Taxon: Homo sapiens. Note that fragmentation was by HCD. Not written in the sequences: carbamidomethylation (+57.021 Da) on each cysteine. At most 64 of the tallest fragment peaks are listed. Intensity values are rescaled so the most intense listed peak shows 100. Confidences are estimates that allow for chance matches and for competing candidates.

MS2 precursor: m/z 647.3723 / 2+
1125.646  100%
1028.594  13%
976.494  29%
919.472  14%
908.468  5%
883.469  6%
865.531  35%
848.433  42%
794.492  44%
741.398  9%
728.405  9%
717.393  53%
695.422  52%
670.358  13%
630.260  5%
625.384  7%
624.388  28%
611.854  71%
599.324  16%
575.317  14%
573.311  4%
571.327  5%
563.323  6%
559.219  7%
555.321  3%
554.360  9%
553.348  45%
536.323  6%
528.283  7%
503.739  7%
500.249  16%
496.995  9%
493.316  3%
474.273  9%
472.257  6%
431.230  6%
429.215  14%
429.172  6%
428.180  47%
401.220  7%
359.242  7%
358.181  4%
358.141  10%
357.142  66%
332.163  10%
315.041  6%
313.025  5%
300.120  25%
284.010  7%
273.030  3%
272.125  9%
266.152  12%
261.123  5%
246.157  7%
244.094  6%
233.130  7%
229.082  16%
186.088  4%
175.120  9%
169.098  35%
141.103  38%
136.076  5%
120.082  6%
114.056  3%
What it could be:
#1 APPYAVAAPPLAR (prob. 99%)
Monoisotopic mass: 1292.7241 Da | Backbone bonds with an ion: 11 of 12 | Precursor neutral mass: 1292.730 Da | Order not fixed by the main ion series: none
Marked peaks: 136.076 Y immonium | 141.103 a2 | 169.098 b2 | 175.120 y1 | 233.130 int PY-CO | 246.157 y2 | 261.123 int PY | 266.152 b3 | 332.163 int PYA | 359.242 y3 | 401.220 a4 | 429.215 b4 | 431.230 int PYAV | 472.257 a5 | 500.249 b5 | 528.283 int PPYAV | 536.323 y5-NH3 | 553.348 y5 | 563.323 y11^2 | 571.327 a6 | 599.324 b6 | 611.854 y12^2 | 624.388 y6 | 670.358 b7 | 695.422 y7 | 741.398 b8 | 794.492 y8 | 865.531 y9 | 1028.594 y10 | 1125.646 y11